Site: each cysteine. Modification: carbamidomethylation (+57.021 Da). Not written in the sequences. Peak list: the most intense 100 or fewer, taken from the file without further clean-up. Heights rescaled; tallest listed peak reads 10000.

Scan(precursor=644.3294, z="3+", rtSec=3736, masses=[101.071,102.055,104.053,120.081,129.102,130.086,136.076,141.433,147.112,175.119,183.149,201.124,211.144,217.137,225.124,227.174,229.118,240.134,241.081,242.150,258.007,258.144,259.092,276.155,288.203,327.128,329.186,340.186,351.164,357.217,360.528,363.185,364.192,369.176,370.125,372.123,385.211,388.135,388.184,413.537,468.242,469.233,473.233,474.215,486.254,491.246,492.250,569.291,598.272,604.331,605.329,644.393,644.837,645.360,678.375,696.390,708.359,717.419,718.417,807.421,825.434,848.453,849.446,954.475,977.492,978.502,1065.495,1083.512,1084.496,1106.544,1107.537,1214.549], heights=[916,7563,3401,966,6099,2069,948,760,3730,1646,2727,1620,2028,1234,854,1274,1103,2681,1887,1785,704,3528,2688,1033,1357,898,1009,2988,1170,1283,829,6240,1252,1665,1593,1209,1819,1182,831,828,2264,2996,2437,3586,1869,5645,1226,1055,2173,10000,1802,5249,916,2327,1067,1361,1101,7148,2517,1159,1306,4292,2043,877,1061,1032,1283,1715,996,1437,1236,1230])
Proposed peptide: EKEVPLEEEMLIQSEK, secure, 99%
Molecular formula: C83H139N19O31S; Calculated monoisotopic mass: 1929.9605 Da; Share of listed intensity explained: 79%; From protein: Caprin-2 (CAPRIN2, Q6IMN6); Protein positions: 325-340
Labelled peaks: 101.071 [imm Q], 102.055 [a(1)], 104.053 [imm M], 129.102 [y(1)-H2O], 130.086 [y(1)-NH3], 147.112 [y(1)], 183.149 [int PL-CO], 201.124 [int EV-CO], 211.144 [int PL], 227.174 [int LI], 229.118 [int EV], 240.134 [b(2)-H2O], 241.081 [int EE-H2O], 242.150 [int IQ], 258.144 [b(2)], 259.092 [int EE], 276.155 [y(2)], 340.186 [b(6)-NH3^2], 363.185 [y(3)], 364.192 [y(3) M+1], 369.176 [b(3)-H2O], 370.125 [int EEE-H2O], 388.135 [int EEE], 468.242 [b(4)-H2O], 469.233 [b(4)-NH3], 473.233 [y(4)-H2O], 474.215 [y(4)-NH3], 486.254 [b(4)], 491.246 [y(4)], 492.250 [y(4) M+1], 598.272 [int PLEEE], 604.331 [y(5)], 605.329 [y(5) M+1], 678.375 [b(6)-H2O], 696.390 [b(6)], 717.419 [y(6)], 718.417 [y(6) M+1], 807.421 [b(7)-H2O], 825.434 [b(7)], 848.453 [y(7)], 954.475 [b(8)], 977.492 [y(8)], 978.502 [y(8) M+1], 1065.495 [b(9)-H2O], 1083.512 [b(9)], 1106.544 [y(9)], 1214.549 [b(10)]

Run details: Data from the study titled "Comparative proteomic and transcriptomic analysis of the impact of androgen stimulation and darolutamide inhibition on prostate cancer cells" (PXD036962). Sample origin: Homo sapiens. Sample conditions: strain: VCaP; material: prostate cancer cell line. Digestion protease: trypsin. Instrument used: Q Exactive Plus. Fragmentation used: HCD.